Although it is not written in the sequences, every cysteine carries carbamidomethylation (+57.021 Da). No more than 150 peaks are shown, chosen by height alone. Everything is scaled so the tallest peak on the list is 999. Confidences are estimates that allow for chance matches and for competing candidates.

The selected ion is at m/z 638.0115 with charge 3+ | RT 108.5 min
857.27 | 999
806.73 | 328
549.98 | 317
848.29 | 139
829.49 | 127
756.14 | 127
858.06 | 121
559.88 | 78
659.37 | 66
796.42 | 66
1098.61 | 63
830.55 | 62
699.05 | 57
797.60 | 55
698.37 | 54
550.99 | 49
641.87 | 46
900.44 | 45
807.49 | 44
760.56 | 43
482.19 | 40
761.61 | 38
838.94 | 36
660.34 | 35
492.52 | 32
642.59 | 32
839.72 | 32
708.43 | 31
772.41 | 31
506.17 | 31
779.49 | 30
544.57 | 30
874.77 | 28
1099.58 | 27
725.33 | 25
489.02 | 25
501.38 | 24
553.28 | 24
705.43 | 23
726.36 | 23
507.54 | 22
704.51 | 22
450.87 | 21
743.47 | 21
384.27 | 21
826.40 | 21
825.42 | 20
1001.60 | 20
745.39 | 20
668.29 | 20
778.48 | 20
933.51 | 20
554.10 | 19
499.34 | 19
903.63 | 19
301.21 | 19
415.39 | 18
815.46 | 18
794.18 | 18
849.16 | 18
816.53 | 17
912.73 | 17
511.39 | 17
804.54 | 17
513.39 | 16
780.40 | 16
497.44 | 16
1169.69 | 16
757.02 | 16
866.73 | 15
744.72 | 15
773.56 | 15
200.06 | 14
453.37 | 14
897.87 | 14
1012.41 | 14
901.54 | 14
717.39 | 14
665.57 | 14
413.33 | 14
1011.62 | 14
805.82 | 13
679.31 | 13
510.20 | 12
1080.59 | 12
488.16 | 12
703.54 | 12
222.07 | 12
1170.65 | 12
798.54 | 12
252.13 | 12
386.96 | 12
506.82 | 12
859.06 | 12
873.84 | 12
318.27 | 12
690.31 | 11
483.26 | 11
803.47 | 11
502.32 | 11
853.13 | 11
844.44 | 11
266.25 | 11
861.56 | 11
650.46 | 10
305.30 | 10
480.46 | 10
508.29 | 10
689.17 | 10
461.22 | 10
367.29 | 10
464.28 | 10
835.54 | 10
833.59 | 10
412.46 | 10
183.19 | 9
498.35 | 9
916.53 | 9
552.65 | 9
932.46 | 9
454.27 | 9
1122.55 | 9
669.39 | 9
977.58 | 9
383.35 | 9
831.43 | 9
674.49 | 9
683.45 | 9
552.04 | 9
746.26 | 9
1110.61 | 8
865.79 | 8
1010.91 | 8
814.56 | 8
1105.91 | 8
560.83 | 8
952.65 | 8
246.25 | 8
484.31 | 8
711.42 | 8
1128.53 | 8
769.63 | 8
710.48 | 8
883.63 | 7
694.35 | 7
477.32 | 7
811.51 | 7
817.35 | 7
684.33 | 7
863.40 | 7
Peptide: AQTTDIIAPTAGIEFHVK
Probability: 99%
PTMs: none; Monoisotopic mass: 1911.0102 Da; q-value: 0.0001; Protein's organism: Bdellovibrio bacteriovorus
Peak labels:
384.27,b4-H2O
450.87,y8++
501.38,y9++
549.98,y10++
641.87,y12++
659.37,y5
660.34,y5 iso1
698.37,y13++
725.33,b7-H2O
743.47,b7
756.14,y14++
772.41,y6
773.56,y6 iso1
796.42,b8-H2O
806.73,y15++
829.49,y7
830.55,y7 iso1
848.29,y16-H2O++
857.27,y16++
900.44,y8
901.54,y8 iso1
1001.60,y9
1098.61,y10
1099.58,y10 iso1

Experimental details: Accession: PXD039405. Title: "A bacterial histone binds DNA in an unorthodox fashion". Experimental condition: organism: Bdellovibrio bacteriovorus; material: cells; extract: sucrose gradient top fraction (soluble cytosolic proteins); method: LTQ Orbitrap Velos, CID, 120 min stepped gradient. Digest: trypsin. Fragmentation used: CID. Fragment m/z values are accurate only to about 0.5.